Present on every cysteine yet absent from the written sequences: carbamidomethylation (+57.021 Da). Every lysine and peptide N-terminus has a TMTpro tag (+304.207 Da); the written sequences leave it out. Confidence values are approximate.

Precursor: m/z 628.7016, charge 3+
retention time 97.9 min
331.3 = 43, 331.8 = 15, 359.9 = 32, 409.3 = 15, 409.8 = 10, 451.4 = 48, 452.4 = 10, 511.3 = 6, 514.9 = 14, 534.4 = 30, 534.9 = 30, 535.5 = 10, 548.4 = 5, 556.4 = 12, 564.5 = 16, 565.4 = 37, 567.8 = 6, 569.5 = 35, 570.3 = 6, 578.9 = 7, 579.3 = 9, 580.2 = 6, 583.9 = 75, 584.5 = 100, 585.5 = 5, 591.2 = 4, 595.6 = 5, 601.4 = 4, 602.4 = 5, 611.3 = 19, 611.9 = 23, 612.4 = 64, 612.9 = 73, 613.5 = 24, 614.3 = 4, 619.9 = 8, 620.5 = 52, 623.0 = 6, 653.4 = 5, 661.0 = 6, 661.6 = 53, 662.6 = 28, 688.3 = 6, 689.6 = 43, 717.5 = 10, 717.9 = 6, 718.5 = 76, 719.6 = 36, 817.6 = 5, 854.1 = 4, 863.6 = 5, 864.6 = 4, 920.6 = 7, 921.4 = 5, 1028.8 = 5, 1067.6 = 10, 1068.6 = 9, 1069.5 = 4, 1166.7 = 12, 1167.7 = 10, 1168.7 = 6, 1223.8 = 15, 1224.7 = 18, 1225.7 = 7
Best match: MAENLGFVGPLK [99%]
Mods: only the fixed ones
Share of listed intensity explained: 51%
Protein: Succinate--CoA ligase [GDP-forming] subunit beta, mitochondrial (SUCLG2, Q96I99)
Position in protein: 207-218
Residues the ladder does not order: M1-A2, E3-L5
Peak annotations: 331.3 -> y3^2, 359.9 -> y4^2, 409.3 -> y5^2, 451.4 -> y1, 452.4 -> y1 isotope, 534.4 -> b7^2, 564.5 -> y2, 583.9 -> b8^2, 612.4 -> b9^2, 661.0 -> b10^2, 661.6 -> y3, 662.6 -> y3 isotope, 689.6 -> y10^2, 717.5 -> b11^2, 718.5 -> y4, 719.6 -> y4 isotope, 817.6 -> y5, 863.6 -> b5, 920.6 -> b6, 1067.6 -> b7, 1166.7 -> b8, 1167.7 -> b8 isotope, 1223.8 -> b9

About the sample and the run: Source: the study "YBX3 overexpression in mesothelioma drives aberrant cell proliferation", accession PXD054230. Material from Homo sapiens was analysed. Enzymatic digestion was performed using trypsin. Peptides were fragmented with CID and the spectra were recorded on Orbitrap Fusion Lumos. Fragments were measured at unit resolution, so match them within 0.5 m/z.